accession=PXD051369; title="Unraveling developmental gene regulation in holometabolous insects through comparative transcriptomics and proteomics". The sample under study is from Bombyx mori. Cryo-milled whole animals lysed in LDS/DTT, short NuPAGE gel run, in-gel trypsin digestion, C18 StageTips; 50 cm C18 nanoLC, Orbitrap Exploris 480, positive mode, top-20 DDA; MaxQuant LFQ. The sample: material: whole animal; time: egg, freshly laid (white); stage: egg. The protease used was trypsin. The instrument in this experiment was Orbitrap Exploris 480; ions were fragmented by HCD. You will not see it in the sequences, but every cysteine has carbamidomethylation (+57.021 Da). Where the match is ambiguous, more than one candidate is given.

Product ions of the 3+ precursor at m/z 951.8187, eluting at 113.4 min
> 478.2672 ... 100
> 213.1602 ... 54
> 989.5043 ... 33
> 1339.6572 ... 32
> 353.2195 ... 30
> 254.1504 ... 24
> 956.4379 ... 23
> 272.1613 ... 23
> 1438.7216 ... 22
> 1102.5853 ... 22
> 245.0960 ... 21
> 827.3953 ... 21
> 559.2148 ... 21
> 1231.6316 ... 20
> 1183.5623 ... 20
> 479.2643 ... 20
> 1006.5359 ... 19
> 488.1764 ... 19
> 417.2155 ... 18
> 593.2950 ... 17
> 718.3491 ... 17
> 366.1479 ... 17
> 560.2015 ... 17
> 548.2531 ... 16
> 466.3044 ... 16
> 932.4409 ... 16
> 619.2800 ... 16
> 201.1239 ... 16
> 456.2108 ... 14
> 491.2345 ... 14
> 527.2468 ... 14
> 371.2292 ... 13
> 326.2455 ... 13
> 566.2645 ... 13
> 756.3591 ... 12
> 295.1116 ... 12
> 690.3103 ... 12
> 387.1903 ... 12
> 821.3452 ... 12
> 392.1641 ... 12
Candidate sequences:
  VIISAPSADAPM(ox)FVVGVNLEAYDPSFK (strong)
PTMs: oxidation on M12
Theoretical neutral mass: 2852.4306 Da
Mass error: +1.3 ppm
Matched intensity: 48%
Bonds covered: 10 of 26
Neutral mass: 2852.434 Da
Stretches of unproven order: V1-I2, S4-V14, G16-V17, N18-L19, P24-K27
Labelled peaks: [(478.2672, "y4"), (593.2950, "y5"), (756.3591, "y6"), (827.3953, "y7"), (956.4379, "y8"), (1183.5623, "y10"), (1339.6572, "y12"), (1438.7216, "y13"), (213.1602, "b2"), (326.2455, "b3"), (466.3044, "b5-H2O"), (254.1504, "internal-ISA-H2O"), (272.1613, "internal-ISA"), (392.1641, "internal-PM(ox)F"), (491.2345, "internal-PM(ox)FV")]